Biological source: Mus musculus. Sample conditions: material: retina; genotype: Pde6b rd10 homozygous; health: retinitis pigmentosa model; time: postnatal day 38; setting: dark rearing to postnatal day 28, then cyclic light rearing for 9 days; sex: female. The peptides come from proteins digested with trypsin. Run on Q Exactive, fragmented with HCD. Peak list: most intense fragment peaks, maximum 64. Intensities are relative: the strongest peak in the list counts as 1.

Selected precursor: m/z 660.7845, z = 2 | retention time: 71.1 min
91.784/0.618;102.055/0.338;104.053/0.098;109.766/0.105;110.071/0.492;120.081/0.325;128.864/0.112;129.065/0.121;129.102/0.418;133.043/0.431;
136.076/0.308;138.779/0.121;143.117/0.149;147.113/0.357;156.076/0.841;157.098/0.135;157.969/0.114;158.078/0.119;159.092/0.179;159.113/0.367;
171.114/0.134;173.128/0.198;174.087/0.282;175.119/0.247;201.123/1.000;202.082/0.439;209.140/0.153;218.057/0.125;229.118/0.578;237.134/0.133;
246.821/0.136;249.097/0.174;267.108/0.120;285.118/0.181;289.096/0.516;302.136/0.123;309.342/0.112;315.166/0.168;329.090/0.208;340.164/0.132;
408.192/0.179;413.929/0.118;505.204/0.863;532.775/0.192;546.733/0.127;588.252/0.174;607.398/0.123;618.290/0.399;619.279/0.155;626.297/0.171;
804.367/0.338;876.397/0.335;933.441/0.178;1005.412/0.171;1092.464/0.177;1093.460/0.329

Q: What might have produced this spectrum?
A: VEC(cam)GAWIGYEH (0.99)

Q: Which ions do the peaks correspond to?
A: imm(E) at 102.055; imm(H) at 110.071; imm(C(cam)) at 133.043; imm(Y) at 136.076; y1 at 156.076; imm(W) at 159.092; a2 at 201.123; b2 at 229.118; y2-18 at 267.108; y2 at 285.118; int C(cam)GA at 289.096; y4 at 505.204; y9^2 at 546.733; y5 at 618.290; y6 at 804.367; y9 at 1092.464